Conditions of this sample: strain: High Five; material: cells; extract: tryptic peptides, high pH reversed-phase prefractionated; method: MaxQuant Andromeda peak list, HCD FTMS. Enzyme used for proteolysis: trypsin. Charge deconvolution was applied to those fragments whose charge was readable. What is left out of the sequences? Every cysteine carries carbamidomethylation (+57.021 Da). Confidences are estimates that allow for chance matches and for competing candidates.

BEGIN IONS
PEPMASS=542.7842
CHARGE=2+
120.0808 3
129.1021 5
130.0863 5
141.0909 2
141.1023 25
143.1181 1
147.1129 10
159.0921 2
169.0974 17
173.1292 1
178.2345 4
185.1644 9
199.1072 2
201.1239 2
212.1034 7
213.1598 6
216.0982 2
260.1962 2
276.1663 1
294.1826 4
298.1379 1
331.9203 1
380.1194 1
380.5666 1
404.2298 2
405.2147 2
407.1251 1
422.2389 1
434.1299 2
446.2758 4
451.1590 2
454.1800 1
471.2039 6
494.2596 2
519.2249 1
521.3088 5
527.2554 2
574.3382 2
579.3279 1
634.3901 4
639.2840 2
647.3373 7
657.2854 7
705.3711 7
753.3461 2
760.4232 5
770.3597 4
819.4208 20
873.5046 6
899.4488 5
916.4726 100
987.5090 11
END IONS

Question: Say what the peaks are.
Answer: 916.4726 is y7, 141.1023 is a2, 819.4208 is y6, 169.0974 is b2, 987.5090 is y8, 147.1129 is y1, 212.1034 is int PN, 657.2854 is int PNMQW, 705.3711 is y5, 471.2039 is int PNMQ, 899.4488 is y7-NH3, 129.1021 is y1-H2O, 130.0863 is y1-NH3, 446.2758 is y3, 574.3382 is y4, 159.0921 is imm. W, 639.2840 is b6, 260.1962 is y2, 494.2596 is y8 2+

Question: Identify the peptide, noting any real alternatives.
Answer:
- PAPNMQWLK 99%

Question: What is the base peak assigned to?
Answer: Identity of m/z 916.4726: y7 - the last 7 residues (PNMQWLK), charge 1+.

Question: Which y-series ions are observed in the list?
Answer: y1, y2, y3, y4, y5, y6, y7 and y8.

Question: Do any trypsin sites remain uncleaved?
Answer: Zero missed sites.